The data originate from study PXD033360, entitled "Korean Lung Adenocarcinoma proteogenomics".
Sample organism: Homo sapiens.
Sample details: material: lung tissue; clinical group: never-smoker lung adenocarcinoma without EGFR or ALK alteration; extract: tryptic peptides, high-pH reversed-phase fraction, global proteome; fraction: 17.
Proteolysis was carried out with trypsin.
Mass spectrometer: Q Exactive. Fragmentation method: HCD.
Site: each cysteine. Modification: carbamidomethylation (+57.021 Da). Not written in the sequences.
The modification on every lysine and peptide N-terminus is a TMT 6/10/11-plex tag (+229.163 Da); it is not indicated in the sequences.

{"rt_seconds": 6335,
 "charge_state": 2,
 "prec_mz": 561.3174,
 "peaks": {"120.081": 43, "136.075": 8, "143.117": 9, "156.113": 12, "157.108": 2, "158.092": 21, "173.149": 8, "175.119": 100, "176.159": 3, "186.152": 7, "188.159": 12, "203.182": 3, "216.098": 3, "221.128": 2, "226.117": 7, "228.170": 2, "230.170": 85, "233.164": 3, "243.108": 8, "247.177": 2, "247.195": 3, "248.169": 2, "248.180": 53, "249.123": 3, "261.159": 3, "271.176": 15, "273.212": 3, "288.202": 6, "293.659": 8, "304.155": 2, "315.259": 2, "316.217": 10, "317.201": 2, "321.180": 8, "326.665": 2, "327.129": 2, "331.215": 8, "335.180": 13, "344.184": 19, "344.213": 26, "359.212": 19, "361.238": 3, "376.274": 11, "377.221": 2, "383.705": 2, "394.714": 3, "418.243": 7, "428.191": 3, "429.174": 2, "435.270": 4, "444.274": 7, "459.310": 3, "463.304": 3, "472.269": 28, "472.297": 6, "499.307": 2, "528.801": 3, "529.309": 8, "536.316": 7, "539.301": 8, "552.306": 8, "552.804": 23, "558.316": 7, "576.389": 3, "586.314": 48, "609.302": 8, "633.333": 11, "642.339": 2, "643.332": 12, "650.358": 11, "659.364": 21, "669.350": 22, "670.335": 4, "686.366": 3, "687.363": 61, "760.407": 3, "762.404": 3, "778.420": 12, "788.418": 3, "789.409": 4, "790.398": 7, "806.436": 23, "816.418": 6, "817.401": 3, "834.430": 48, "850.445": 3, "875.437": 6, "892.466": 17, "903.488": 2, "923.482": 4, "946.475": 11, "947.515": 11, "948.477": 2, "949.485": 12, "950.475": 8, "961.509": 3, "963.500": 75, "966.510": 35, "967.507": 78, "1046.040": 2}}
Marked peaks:
175.119 → y1
230.170 → whole tag
687.363 → b4
586.314 → b3
834.430 → b5
120.081 → immonium F
472.269 → b2
344.213 → b1
552.804 → p-17(2+)
806.436 → a5
669.350 → b4-18
659.364 → a4
158.092 → y1-17
271.176 → y2-17
778.420 → y6
947.515 → b6
650.358 → y5
633.333 → y5-17
316.217 → a1
243.108 → internal QN
552.306 → p-18(2+)
536.316 → y4
558.316 → a3
418.243 → y3-17
444.274 → a2
288.202 → y2
816.418 → b5-18
670.335 → b4-17
435.270 → y3
817.401 → b5-17
261.159 → internal FL
233.164 → internal FL-28
249.123 → internal TF
760.407 → y6-18
216.098 → internal NT
157.108 → y1-18
221.128 → internal TF-28
Interpretation: NQNTFLR (confident)
Modified residues: only the fixed ones; Molecular formula: C46[13C]4H81N14[15N]O14; Calculated monoisotopic mass: 1120.6192 Da; Precursor mass error: +0.9 ppm; Precursor neutral mass: 1120.620 Da